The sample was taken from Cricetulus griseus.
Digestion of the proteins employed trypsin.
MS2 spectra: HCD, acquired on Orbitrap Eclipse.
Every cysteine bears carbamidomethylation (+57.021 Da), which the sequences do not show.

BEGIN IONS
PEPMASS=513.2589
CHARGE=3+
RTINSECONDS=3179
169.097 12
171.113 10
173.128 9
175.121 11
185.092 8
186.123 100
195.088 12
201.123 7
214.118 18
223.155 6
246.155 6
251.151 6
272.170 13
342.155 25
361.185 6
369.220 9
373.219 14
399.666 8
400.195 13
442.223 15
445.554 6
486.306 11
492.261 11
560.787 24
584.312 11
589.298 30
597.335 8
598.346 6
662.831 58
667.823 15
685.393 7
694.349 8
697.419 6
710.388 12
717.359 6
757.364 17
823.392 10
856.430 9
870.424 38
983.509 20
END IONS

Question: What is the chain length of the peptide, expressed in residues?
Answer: It contains 13 residues.

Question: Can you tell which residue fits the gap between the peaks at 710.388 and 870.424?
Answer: The difference is 160.036, which corresponds to cysteine (C) with carbamidomethylation, residue mass 160.031.

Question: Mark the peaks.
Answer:
| m/z | ion |
|---|---|
| 175.121 | y1 +R |
| 272.170 | y2 +P |
| 373.219 | y3 +T |
| 486.306 | y4 +L |
| 710.388 | y6 +SH |
| 870.424 | y7 +C |
| 983.509 | y8 +I |
| 492.261 | y8++ |
| 560.787 | y9++ +H |
| 589.298 | y10++ +G |
| 662.831 | y11++ +F |
| 442.223 | y11+++ |
| 214.118 | b2 +NV |
| 361.185 | b3 +F |
| 400.195 | b4-H2O |
| 186.123 | a2 |
| 195.088 | GH internal |
| 223.155 | HI-CO internal |
| 251.151 | HI internal |
| 342.155 | FGH internal |

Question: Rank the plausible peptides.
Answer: NVFGHICSHLTPR
How sure: confident, 99%